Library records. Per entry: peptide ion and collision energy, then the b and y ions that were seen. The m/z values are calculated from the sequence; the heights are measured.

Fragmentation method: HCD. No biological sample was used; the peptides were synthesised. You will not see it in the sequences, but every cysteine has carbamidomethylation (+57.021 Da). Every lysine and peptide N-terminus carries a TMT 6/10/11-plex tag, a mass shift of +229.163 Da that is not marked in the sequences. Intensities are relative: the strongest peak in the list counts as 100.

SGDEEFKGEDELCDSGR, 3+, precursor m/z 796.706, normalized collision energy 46
175.119 | 47 y1
232.140 | 10 y2
317.202 | 12 b1
319.172 | 100 y3
374.224 | 8 b2
434.199 | 8 y4
489.251 | 55 b3
594.230 | 6 y5
618.293 | 24 b4
626.335 | 4 b7(2+)
654.845 | 2 b8(2+)
707.314 | 11 y6
747.336 | 25 b5
776.880 | 12 b10(2+)
836.357 | 19 y7
841.401 | 3 b11(2+)
894.404 | 10 b6
951.384 | 4 y8
1137.448 | 5 y10

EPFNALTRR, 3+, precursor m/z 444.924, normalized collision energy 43
166.114 | 2 y2(2+)
175.119 | 58 y1
216.638 | 2 y3(2+)
273.180 | 2 y4(2+)
308.698 | 3 y5(2+)
331.220 | 26 y2
359.213 | 100 b1
365.720 | 2 y6(2+)
432.268 | 5 y3
456.266 | 42 b2
487.780 | 21 y8(2+)
545.352 | 3 y4
603.334 | 19 b3
616.389 | 2 y5
717.377 | 10 b4
730.432 | 2 y6
788.414 | 2 b5

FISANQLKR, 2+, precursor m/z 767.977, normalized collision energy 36
175.119 | 100 y1
377.239 | 96 b1
490.323 | 48 b2
577.355 | 24 b3
579.861 | 10 y8(2+)
648.392 | 9 b4
762.435 | 19 b5
887.562 | 16 y5
890.493 | 25 b6
958.600 | 17 y6
1003.577 | 14 b7
1045.632 | 78 y7
1158.716 | 69 y8

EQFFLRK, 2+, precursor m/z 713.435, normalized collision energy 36
359.213 | 57 b1
376.276 | 100 y1
396.768 | 2 y4(2+)
470.303 | 7 y5(2+)
487.271 | 39 b2
525.800 | 15 b6(2+)
532.377 | 10 y2
534.332 | 83 y6(2+)
634.340 | 33 b3
645.461 | 8 y3
781.408 | 40 b4
792.529 | 16 y4
894.492 | 31 b5
939.598 | 23 y5
1050.593 | 53 b6
1067.656 | 43 y6

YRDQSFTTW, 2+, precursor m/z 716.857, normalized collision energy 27
205.097 | 46 y1
306.145 | 57 y2
393.234 | 3 b1
396.714 | 8 b4(2+)
407.193 | 6 y3
440.230 | 9 b5(2+)
513.764 | 19 b6(2+)
549.335 | 5 b2
554.261 | 3 y4
564.288 | 49 b7(2+)
614.812 | 100 b8(2+)
664.362 | 52 b3
769.352 | 15 y6
792.420 | 6 b4
879.452 | 9 b5
1026.521 | 20 b6
1040.480 | 6 y8
1127.568 | 30 b7
1228.616 | 17 b8

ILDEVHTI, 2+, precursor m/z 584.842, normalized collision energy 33
132.102 | 1 y1
233.150 | 12 y2
343.254 | 5 b1
370.208 | 18 y3
456.338 | 4 b2
468.771 | 71 b6(2+)
469.277 | 28 y4
519.295 | 57 b7(2+)
571.365 | 21 b3
598.320 | 2 y5
700.408 | 54 b4
799.476 | 100 b5
936.535 | 5 b6

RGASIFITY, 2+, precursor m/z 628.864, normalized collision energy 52
182.081 | 70 y1
283.129 | 16 y2
301.185 | 67 b4(2+)
357.727 | 20 b5(2+)
386.271 | 28 b1
443.293 | 7 b2
514.330 | 22 b3
538.327 | 4 b8(2+)
601.362 | 100 b4
714.446 | 45 b5
861.514 | 8 b6

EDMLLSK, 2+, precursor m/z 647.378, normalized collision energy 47
359.213 | 18 b1
376.276 | 15 y1
463.308 | 24 y2
474.240 | 100 b2
576.392 | 10 y3
605.280 | 39 b3
689.476 | 4 y4
718.364 | 17 b4
820.516 | 3 y5
831.448 | 4 b5
918.480 | 1 b6
935.543 | 1 y6

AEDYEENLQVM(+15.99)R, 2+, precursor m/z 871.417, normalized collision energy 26
175.119 | 18 y1
301.207 | 18 b1
421.223 | 4 y3
430.250 | 24 b2
545.277 | 100 b3
549.281 | 5 y4
662.365 | 4 y5
708.340 | 11 b4
776.408 | 11 y6
837.383 | 21 b5
905.451 | 12 y7
966.425 | 20 b6
1034.494 | 6 y8
1080.468 | 16 b7
1193.552 | 17 b8
1197.557 | 48 y9
1312.584 | 10 y10
1321.611 | 20 b9
1420.679 | 14 b10
1441.626 | 11 y11
1567.715 | 8 b11

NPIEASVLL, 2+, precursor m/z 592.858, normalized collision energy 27
132.102 | 5 y1
245.186 | 72 y2
554.350 | 19 b3
683.393 | 16 b4
754.430 | 14 b5
841.462 | 47 b6
940.530 | 100 b7
1053.614 | 9 b8